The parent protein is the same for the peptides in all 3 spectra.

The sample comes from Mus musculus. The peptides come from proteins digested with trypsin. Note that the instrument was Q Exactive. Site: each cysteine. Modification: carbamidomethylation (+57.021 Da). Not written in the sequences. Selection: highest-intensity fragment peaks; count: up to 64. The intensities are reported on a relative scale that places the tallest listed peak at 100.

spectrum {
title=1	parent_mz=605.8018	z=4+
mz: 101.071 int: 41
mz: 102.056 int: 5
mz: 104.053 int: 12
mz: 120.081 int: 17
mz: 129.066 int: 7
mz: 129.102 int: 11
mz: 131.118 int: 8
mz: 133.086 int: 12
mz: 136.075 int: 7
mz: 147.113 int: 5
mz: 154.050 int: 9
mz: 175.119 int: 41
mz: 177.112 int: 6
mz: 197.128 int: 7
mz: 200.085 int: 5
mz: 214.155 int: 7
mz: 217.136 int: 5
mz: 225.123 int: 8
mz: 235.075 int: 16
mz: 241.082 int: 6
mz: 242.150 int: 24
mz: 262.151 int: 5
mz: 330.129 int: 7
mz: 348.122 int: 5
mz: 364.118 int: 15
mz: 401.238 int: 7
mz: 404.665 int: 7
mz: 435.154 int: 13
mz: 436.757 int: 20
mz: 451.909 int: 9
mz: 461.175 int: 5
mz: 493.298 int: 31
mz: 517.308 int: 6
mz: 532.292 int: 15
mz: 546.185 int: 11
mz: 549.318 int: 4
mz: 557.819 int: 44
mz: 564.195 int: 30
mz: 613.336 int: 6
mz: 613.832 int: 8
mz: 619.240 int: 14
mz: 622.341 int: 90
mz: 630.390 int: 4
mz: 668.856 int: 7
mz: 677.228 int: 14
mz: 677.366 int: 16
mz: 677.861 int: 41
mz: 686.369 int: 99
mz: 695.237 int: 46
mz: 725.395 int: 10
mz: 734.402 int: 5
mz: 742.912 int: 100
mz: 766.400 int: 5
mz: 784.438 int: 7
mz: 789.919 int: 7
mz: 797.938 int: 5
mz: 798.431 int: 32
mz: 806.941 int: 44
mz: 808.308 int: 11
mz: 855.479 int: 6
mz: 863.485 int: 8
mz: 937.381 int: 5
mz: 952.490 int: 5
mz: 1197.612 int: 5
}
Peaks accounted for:
| m/z | ion |
|---|---|
| 175.119 | y1 +R |
| 401.238 | y7++ |
| 436.757 | y8++ +A |
| 493.298 | y9++ +L |
| 557.819 | y10++ +E |
| 622.341 | y11++ +E |
| 686.369 | y12++ +Q |
| 742.912 | y13++ +L |
| 806.941 | y14++ +Q |
| 863.485 | y15++ +I |
| 235.075 | b2 +SM[Oxidation] |
| 364.118 | b3 +E |
| 435.154 | b4 +A |
| 564.195 | b5 +E |
| 695.237 | b6 +M |
| 784.438 | y7-NH3 |
| 855.479 | y8-NH3 |
| 613.336 | y11-H2O++ |
| 613.832 | y11-NH3++ |
| 677.366 | y12-H2O++ |
| 677.861 | y12-NH3++ |
| 734.402 | y13-NH3++ |
| 797.938 | y14-H2O++ |
| 798.431 | y14-NH3++ |
| 546.185 | b5-H2O |
| 677.228 | b6-H2O |
| 214.155 | internal IQ-CO |
| 242.150 | internal IQ |
| 330.129 | internal EAE |
| 348.122 | internal M[Oxidation]EA |
| 101.071 | imm Q |
| 102.056 | imm E |
| 104.053 | imm M |
Interpretation: SM[Oxidation]EAEMIQLQEELAAAERAKR
Assignment confidence: secure
Alternative assignments: nothing close

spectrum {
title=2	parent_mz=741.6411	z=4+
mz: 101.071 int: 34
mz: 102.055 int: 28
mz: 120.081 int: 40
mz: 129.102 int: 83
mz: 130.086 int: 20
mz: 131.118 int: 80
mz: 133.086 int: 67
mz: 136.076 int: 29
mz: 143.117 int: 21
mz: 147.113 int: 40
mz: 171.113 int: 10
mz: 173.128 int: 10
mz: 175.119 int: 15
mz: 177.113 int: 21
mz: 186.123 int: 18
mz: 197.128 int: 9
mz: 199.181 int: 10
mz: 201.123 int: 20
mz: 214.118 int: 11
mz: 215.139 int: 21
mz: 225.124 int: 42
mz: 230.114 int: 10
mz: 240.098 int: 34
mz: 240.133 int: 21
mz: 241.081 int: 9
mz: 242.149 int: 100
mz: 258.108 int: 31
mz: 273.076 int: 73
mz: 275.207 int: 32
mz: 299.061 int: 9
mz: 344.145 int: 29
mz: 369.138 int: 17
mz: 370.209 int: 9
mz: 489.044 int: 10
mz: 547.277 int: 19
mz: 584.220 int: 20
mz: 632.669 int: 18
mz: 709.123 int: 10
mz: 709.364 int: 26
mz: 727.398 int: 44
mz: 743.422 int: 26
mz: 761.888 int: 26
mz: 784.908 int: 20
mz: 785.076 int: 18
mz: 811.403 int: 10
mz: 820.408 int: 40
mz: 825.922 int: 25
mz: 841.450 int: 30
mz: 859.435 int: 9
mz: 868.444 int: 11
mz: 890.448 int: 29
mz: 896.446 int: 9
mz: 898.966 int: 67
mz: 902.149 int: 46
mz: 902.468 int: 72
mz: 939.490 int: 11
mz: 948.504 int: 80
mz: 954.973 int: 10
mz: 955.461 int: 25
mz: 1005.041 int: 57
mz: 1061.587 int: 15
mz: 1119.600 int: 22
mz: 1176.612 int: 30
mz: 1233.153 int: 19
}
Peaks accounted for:
| m/z | ion |
|---|---|
| 147.113 | y1 +K |
| 275.207 | y2 +K |
| 727.398 | y12++ |
| 784.908 | y13++ +D |
| 841.450 | y14++ +L |
| 898.966 | y15++ +D |
| 948.504 | y16++ +V |
| 632.669 | y16+++ |
| 1005.041 | y17++ +L |
| 1061.587 | y18++ +L |
| 1176.612 | y20++ +DD |
| 1233.153 | y21++ +L |
| 242.149 | b2 +LQ |
| 370.209 | b3 +Q |
| 129.102 | y1-H2O |
| 130.086 | y1-NH3 |
| 890.448 | y15-NH3++ |
| 939.490 | y16-H2O++ |
| 225.124 | b2-NH3 |
| 344.145 | internal LDD |
| 101.071 | imm Q |
| 102.055 | imm E |
Interpretation: LQQELDDLLVDLDHQRQSVSNLEKK
Assignment confidence: secure
Alternative assignments: nothing close

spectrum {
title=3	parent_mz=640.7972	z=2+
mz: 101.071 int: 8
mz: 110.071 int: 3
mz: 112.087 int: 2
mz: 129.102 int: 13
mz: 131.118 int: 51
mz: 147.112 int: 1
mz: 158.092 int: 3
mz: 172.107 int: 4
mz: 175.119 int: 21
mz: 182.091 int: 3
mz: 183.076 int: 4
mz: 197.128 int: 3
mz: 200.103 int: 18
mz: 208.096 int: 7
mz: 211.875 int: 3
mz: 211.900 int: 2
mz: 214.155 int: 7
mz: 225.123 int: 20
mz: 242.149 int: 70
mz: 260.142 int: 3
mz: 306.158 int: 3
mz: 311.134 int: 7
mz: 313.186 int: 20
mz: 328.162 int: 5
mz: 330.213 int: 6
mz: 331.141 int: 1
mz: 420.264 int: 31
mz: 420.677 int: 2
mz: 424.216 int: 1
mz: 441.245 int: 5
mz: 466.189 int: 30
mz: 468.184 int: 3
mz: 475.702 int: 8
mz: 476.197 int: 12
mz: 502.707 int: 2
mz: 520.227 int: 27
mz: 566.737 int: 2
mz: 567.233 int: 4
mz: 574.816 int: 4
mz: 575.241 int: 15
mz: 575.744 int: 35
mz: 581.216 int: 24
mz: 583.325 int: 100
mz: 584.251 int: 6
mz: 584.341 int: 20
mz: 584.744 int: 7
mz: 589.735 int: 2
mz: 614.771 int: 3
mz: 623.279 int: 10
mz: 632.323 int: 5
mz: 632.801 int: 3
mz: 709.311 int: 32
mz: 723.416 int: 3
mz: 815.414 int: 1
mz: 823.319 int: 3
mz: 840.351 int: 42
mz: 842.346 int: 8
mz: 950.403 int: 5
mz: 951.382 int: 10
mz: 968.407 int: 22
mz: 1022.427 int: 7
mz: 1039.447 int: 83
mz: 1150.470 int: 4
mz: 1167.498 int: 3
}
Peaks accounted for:
| m/z | ion |
|---|---|
| 175.119 | y1 +R |
| 306.158 | y2 +M |
| 466.189 | y3 +C |
| 581.216 | y4 +D |
| 709.311 | y5 +K |
| 840.351 | y6 +M |
| 420.677 | y6++ |
| 968.407 | y7 +Q |
| 1039.447 | y8 +A |
| 520.227 | y8++ |
| 1167.498 | y9 +Q |
| 584.251 | y9++ |
| 242.149 | b2 +LQ |
| 313.186 | b3 +A |
| 441.245 | b4 +Q |
| 815.414 | b7 +MKD |
| 158.092 | y1-NH3 |
| 823.319 | y6-NH3 |
| 950.403 | y7-H2O |
| 951.382 | y7-NH3 |
| 475.702 | y7-H2O++ |
| 476.197 | y7-NH3++ |
| 1022.427 | y8-NH3 |
| 1150.470 | y9-NH3 |
| 575.744 | y9-NH3++ |
| 225.123 | b2-NH3 |
| 424.216 | b4-NH3 |
| 214.155 | a2 |
| 172.107 | internal QA-CO |
| 200.103 | internal QA |
| 260.142 | internal MK |
| 328.162 | internal QAQ |
| 331.141 | internal AQM |
| 101.071 | imm Q |
| 112.087 | imm R-NH3 |
Interpretation: LQAQMKDCMR
Assignment confidence: secure
Alternative assignments: nothing close

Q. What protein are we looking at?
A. Myosin-9 (Myh9, Q8VDD5).